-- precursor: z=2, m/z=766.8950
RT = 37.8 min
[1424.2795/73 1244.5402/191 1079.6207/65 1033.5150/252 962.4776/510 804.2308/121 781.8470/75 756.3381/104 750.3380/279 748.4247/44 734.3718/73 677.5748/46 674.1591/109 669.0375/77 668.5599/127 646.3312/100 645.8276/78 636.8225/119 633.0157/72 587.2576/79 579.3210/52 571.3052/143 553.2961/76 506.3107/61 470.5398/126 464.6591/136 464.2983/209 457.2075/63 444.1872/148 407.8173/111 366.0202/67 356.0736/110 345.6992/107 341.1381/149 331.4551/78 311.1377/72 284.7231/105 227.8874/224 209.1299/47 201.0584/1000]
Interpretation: LEEKAPDQ[Deamidated]VEVFK
Probability: 55%
Observed mass: 1531.775 Da
Identified fragments:
- 553.30: b5-H2O
- 571.31: b5
- 636.82: y11-H2O++
- 645.83: y11++
- 646.33: y11++ iso1
- 962.48: y8
- 1033.52: y9

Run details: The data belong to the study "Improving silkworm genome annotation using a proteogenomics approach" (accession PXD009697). Sample from Bombyx mori. enzyme=trypsin. Instrument = LTQ Orbitrap.